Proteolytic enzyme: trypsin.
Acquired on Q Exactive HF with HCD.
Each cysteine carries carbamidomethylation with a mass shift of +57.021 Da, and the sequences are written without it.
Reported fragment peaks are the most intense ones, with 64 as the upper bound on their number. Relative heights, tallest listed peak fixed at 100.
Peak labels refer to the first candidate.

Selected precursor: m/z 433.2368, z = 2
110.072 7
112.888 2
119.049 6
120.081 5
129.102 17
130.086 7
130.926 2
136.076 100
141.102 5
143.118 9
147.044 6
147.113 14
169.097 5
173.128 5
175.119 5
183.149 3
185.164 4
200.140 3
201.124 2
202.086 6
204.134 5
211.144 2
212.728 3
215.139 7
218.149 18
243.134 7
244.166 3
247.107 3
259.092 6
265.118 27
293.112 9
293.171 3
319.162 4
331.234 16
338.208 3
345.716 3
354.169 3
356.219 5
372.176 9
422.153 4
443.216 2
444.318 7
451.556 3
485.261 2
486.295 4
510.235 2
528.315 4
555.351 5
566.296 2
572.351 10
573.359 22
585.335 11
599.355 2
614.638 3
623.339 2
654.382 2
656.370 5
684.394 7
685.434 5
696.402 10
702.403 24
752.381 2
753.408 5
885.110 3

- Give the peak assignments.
  y1+ 147.113
y2+ 218.149
y3+ 331.234
y4+ 444.318
y5+ 573.359
y6+ 702.403
b2+ 293.112
b3+ 422.153
y1-H2O+ 129.102
y1-NH3+ 130.086
y2-H2O+ 200.140
y2-NH3+ 201.124
y5-H2O+ 555.351
y6-H2O+ 684.394
a2+ 265.118
int EI-CO 215.139
int EI 243.134
int EE 259.092
int EIL-H2O 338.208
int EIL 356.219
int EEI 372.176
int EEIL 485.261
Y immonium 136.076

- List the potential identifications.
  YEEILAK
Match confidence: 0.99
Alternative assignments: none in contention

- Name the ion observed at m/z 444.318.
  The identity of the m/z 444.318 peak is y4+: the last 4 residues (ILAK), charge 1+.

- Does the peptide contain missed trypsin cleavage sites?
  None.